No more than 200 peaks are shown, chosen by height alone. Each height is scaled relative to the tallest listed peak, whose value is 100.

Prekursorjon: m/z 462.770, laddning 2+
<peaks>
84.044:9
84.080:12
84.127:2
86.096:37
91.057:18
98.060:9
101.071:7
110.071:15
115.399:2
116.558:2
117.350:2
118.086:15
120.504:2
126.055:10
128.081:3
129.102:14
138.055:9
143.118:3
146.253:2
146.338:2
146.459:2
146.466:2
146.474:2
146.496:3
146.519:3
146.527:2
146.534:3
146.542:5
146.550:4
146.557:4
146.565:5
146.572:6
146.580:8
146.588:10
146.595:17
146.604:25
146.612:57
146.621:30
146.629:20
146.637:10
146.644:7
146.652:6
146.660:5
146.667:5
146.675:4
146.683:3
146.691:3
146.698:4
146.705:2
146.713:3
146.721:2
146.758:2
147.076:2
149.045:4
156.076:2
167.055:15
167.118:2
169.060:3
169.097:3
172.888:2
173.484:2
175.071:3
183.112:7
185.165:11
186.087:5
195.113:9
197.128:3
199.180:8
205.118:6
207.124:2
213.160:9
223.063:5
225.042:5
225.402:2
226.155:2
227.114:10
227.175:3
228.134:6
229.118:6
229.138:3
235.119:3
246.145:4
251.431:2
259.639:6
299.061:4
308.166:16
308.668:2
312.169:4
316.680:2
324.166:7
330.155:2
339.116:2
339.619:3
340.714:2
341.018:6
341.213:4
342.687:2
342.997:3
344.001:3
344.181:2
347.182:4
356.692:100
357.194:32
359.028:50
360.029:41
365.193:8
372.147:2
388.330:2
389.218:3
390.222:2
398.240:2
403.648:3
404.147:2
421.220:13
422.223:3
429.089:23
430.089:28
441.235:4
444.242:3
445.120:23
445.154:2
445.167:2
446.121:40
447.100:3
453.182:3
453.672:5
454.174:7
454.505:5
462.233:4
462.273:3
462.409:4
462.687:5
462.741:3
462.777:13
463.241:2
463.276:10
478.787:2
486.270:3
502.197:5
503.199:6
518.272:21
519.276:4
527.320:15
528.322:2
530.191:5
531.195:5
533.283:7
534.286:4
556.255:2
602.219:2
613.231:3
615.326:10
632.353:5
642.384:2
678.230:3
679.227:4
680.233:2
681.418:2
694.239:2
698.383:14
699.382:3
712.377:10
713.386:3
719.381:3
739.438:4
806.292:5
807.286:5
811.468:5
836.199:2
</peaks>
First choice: VLPPPPPHA, very strong, 99%
Modified residues: none; Elemental formula: C45H69N11O10; Monoisotopic mass: 923.5229 Da; Share of listed intensity explained: 25%; Backbone bonds with an ion: 6 of 8; Protein match: Probable E3 ubiquitin-protein ligase IRF2BPL (IRF2BPL, Q9H1B7); Location: 270-278; Organism: Homo sapiens
Peak labels: 86.096 -> immonium L/I, 110.071 -> immonium H, 185.165 -> a2, 213.160 -> b2, 227.114 -> y2, 259.639 -> y5^2, 308.166 -> y6^2, 308.668 -> y6^2 M+1, 324.166 -> y3, 356.692 -> y7^2, 357.194 -> y7^2 M+1, 389.218 -> internal PPPP, 421.220 -> y4, 422.223 -> y4 M+1, 486.270 -> internal PPPPP, 518.272 -> y5, 519.276 -> y5 M+1, 615.326 -> y6, 712.377 -> y7, 713.386 -> y7 M+1
Probable second peptide in the scan: ILGNPPSKV, charge 2, m/z 462.78; its peaks: 118.086 -> y1, 227.175 -> b2, 398.240 -> b4, 527.320 -> y5, 698.383 -> y7, 811.468 -> y8

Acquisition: The analysed material came from Homo sapiens. Conditions of this sample: run type: fraction series; strain: SK-N-MC expressing HLA-A*02:01; material: cells; health: Ewing sarcoma; treatment: interferon gamma; dose: 100 IU/mL; time: 24 h; extract: HLA class I peptides (bb7.2 immunoprecipitation); fraction: 1. Digestion enzyme: none used. Recorded with HCD fragmentation (instrument: Orbitrap Fusion).